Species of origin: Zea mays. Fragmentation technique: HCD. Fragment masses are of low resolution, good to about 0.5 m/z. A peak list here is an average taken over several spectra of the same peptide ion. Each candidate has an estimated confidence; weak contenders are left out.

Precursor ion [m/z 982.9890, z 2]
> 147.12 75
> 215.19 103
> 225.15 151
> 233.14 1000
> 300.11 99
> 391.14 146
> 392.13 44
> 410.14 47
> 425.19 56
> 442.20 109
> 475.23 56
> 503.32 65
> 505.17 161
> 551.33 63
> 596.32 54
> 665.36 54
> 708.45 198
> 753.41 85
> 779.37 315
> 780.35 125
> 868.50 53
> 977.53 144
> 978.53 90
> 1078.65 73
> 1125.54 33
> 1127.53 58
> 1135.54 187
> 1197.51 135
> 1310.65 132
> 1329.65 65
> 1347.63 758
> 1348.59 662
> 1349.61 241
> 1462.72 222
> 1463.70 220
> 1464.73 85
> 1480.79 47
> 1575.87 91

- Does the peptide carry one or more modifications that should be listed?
  Nope.

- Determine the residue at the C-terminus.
  It is lysine (K).

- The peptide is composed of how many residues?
  18 residues.

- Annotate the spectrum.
  147.12: y1
708.45: y6
779.37: y7
977.53: y9
1078.65: y10
1135.54: y11
1347.63: y13
1462.72: y14
1575.87: y15
503.32: b4
391.14: y3-18
1329.65: y13-18
665.36: y13-18^2+
233.14: a2
475.23: a4
780.35: y7 isotope
978.53: y9 isotope
1348.59: y13 isotope
1463.70: y14 isotope

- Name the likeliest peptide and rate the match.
  #1 LFEIDPDGTVVALADMMK [high]

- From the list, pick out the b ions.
  b4.

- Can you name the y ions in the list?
  y1, y6, y7, y9, y10, y11, y13, y14 and y15.

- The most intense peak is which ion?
  m/z 233.14 is due to a2, that is, the first 2 residues (LF), charge 1+, minus CO.

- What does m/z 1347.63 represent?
  Peak at m/z 1347.63, assigned y13: the last 13 residues (PDGTVVALADMMK), charge 1+.